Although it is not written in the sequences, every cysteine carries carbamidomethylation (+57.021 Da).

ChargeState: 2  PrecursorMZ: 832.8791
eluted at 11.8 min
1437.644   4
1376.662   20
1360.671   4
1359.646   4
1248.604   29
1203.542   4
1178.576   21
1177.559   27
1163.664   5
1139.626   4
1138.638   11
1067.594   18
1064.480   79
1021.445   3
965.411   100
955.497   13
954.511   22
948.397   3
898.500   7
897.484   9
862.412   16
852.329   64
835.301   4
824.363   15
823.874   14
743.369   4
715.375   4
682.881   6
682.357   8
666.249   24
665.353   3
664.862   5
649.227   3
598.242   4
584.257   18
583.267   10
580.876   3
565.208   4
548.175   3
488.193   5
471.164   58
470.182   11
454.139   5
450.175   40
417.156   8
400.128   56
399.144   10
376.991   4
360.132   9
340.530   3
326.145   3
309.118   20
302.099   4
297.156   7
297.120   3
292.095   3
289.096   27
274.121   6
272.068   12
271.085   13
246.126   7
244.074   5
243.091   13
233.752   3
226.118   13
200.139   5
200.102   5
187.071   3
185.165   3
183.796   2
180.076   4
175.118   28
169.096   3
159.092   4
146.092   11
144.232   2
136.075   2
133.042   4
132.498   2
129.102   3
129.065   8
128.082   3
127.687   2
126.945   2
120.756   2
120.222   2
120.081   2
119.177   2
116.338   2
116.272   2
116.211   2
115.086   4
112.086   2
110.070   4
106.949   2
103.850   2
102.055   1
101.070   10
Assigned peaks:
- y1 +R, 175.12
- y3 +CD, 450.18
- y4 +D, 565.21
- y5 +T, 666.25
- y6 +W, 852.33
- y7 +I, 965.41
- y8 +V, 1064.48
- y9 +L, 1177.56
- y10 +A, 1248.60
- y11 +Q, 1376.66
- b2 +QC, 289.10
- b3 +Q, 417.16
- b4 +A, 488.19
- y4-NH3, 548.18
- y5-NH3, 649.23
- y6-NH3, 835.30
- y7-NH3, 948.40
- y11-NH3, 1359.65
- b2-H2O, 271.09
- b2-NH3, 272.07
- b3-H2O, 399.14
- b3-NH3, 400.13
- b4-H2O, 470.18
- b4-NH3, 471.16
- b5-H2O, 583.27
- a1, 101.07
- prec-H2O++, 823.87
- prec-NH3++, 824.36
- QA internal, 200.10
- CQA internal, 360.13
- imm(R-NH3), 112.09
- imm(C(cam)), 133.04
- imm(W), 159.09
Peptide candidates:
1. QCQALVIWTDCDR: very high
Error: -0.6 ppm
Matched intensity: 65%
Backbone bonds with an ion: 10 of 12
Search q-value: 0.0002

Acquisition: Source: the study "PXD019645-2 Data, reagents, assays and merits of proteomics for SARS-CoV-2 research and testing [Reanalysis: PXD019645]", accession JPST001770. The proteins had been digested by trypsin. What were the spectra measured on? Orbitrap Fusion Lumos.